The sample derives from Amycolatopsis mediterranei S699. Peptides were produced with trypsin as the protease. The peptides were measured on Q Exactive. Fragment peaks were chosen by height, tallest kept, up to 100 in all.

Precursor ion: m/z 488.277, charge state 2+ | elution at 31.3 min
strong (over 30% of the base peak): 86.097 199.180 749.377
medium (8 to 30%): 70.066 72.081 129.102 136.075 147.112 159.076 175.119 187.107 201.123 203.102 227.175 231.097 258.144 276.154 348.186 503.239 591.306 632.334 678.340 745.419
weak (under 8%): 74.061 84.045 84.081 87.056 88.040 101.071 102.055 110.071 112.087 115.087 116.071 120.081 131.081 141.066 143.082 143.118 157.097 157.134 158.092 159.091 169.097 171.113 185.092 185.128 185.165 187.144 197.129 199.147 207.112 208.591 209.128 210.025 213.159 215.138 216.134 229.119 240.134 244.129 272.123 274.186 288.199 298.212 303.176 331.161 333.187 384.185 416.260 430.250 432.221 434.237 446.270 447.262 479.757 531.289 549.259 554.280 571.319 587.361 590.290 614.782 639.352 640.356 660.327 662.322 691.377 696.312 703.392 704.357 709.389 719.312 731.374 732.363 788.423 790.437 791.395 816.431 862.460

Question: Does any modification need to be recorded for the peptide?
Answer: No modification to report.

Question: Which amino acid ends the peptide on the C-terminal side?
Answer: Lysine, i.e. K.

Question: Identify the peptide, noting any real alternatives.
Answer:
1) LLASGSVNSK (0.99)

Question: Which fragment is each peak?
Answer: y(1) 147.112 | y(3) 348.186 | y(6) 591.306 | y(7) 678.340 | y(8) 749.377 | y(9) 862.460 | b(2) 227.175 | b(3) 298.212 | y(1)-H2O 129.102 | y(2)-H2O 216.134 | y(3)-NH3 331.161 | y(7)-H2O 660.327 | a(2) 199.180 | int. AS-CO 131.081 | int. AS-H2O 141.066 | int. LA-CO 157.134 | int. AS 159.076 | int. SV-H2O 169.097 | int. LA 185.128 | int. SV 187.107 | int. GSV 244.129 | immonium V 72.081 | immonium K-NH3 84.081 | immonium L/I 86.097 | immonium N 87.056
Another precursor seems to contribute: TEITVEQR/2 at m/z 488.26, with y(1) 175.119 | b(2) 231.097 | y(2) 303.176 | y(3) 432.221 | y(4) 531.289 | y(5) 632.334 | y(6) 745.419